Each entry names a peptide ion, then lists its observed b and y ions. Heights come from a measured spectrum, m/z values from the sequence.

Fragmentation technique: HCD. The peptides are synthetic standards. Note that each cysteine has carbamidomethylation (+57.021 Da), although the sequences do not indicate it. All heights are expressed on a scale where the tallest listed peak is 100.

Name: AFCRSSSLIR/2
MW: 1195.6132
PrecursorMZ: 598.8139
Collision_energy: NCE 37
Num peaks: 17
175.119 100 y1
219.113 8 b2
288.203 4 y2
379.143 4 b3
401.287 3 y3
409.746 4 y7++
488.319 4 y4
489.761 5 y8++
535.245 5 b4
563.295 4 y9++
575.351 11 y5
622.277 3 b5
662.383 38 y6
709.309 3 b6
796.341 18 b7
909.425 40 b8
1022.509 17 b9

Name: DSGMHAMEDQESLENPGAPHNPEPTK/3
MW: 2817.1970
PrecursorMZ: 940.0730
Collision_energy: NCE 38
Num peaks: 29
147.113 27 y1
203.066 7 b2
248.160 17 y2
260.088 4 b3
345.213 100 y3
411.709 8 y7++
460.235 23 y8++
474.256 5 y4
487.671 9 b9++
528.187 57 b5
551.700 9 b10++
571.309 65 y5
572.791 15 y11++
599.224 70 b6
616.221 6 b11++
685.352 32 y6
730.265 34 b7
822.410 12 y7
859.307 48 b8
919.463 63 y8
974.334 41 b9
990.500 9 y9
1047.522 14 y10
1102.393 25 b10
1144.575 45 y11
1231.435 15 b11
1258.617 5 y12
1318.467 14 b12
1560.594 6 b14

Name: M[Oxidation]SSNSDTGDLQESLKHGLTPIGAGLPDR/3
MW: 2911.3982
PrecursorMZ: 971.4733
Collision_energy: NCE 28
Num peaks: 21
175.119 53 y1
235.075 70 b2
322.107 9 b3
387.199 23 y3
436.150 9 b4
448.253 14 y9++
523.182 7 b5
557.304 13 y5
628.341 8 y6
652.359 14 y13++
685.363 33 y7
816.465 10 y16++
895.500 81 y9
996.547 38 y10
1087.582 10 y21++
1109.631 10 y11
1138.106 10 y22++
1143.039 100 b22++
1166.653 49 y12
1303.712 34 y13
1631.923 6 y16

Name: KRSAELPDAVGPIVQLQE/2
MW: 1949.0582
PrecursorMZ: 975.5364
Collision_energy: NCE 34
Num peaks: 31
148.060 8 y1
276.119 87 y2
285.203 11 b2
372.235 3 b3
389.203 44 y3
443.272 9 b4
484.762 20 b9++
517.262 26 y4
534.296 19 b10++
562.807 38 b11++
572.315 71 b5
611.333 60 b12++
616.330 13 y5
667.875 87 b13++
685.399 99 b6
717.409 64 b14++
781.438 65 b15++
782.452 30 b7
826.467 11 y7
837.981 31 b16++
883.488 19 y8
897.479 100 b8
902.010 12 b17++
911.489 3 y17++
968.516 44 b9
1067.584 95 b10
1124.606 66 b11
1265.674 5 y12
1334.743 24 b13
1433.811 18 b14
1561.870 4 b15

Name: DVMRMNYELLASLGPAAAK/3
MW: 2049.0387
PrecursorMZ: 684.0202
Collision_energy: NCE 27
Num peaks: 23
147.113 7 y1
218.150 5 y2
455.699 8 b7++
457.277 28 y5
514.298 100 y6
520.220 30 b8++
576.762 54 b9++
627.382 27 y7
633.305 24 b10++
668.823 8 b11++
712.339 6 b12++
714.414 65 y8
747.328 12 b6
785.452 66 y9
881.437 5 b16++
898.536 19 y10
910.391 8 b7
918.479 6 y17++
1011.620 9 y11
1039.434 65 b8
1140.662 5 y12
1152.518 95 b9
1265.602 12 b10

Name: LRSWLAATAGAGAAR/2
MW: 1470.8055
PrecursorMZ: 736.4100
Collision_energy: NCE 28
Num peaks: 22
175.119 100 y1
246.156 8 y2
270.192 36 b2
357.224 10 b3
374.215 9 y4
502.273 11 y6
514.288 11 b10++
573.310 27 y7
578.317 8 b12++
656.388 18 b5
674.358 34 y8
679.868 16 y14++
745.395 47 y9
798.462 13 b7
816.432 78 y10
929.516 37 y11
970.547 14 b9
1027.568 9 b10
1098.605 13 b11
1115.596 32 y12
1155.627 10 b12
1202.628 73 y13

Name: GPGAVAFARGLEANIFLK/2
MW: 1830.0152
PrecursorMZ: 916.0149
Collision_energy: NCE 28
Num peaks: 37
147.113 30 y1
212.103 4 b3
260.197 59 y2
283.140 17 b4
382.208 18 b5
407.265 71 y3
453.246 11 b6
520.349 12 y4
599.322 12 b13++
600.314 4 b7
634.392 9 y5
656.344 100 b14++
671.351 3 b8
705.429 21 y6
712.886 84 b15++
725.414 9 y13++
774.948 4 y14++
786.420 63 b16++
827.452 14 b9
834.472 16 y7
838.978 9 y16++
842.962 32 b17++
884.474 8 b10
887.504 4 y17++
997.558 16 b11
1004.578 4 y9
1126.600 33 b12
1160.679 4 y10
1197.637 17 b13
1231.716 4 y11
1311.680 20 b14
1378.784 8 y12
1424.765 45 b15
1449.821 13 y13
1548.890 4 y14
1571.833 33 b16
1684.917 10 b17

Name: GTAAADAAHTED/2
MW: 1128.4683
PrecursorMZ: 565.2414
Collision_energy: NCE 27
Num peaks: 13
134.045 7 y1
159.076 20 b2
230.114 28 b3
301.151 32 b4
372.188 17 b5
486.207 13 y10++
501.194 14 y4
572.231 14 y5
643.268 26 y6
758.295 78 y7
829.332 100 y8
900.369 55 y9
971.406 33 y10

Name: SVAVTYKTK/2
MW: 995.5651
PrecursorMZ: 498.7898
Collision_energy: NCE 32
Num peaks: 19
147.113 7 y1
187.108 89 b2
248.160 10 y2
258.145 52 b3
320.687 4 y5++
357.213 3 b4
370.221 5 y6++
376.255 17 y3
405.740 16 y7++
455.274 3 y8++
458.261 2 b5
539.319 19 y4
621.324 1 b6
640.366 67 y5
739.435 36 y6
749.419 1 b7
810.472 100 y7
850.467 1 b8
909.540 1 y8

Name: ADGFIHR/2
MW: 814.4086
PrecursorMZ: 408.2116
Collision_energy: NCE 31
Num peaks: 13
175.119 78 y1
187.071 43 b2
244.093 22 b3
286.669 15 y4++
312.178 87 y2
315.180 28 y5++
372.693 16 y6++
391.161 3 b4
425.262 100 y3
504.245 2 b5
572.330 23 y4
629.352 94 y5
744.379 43 y6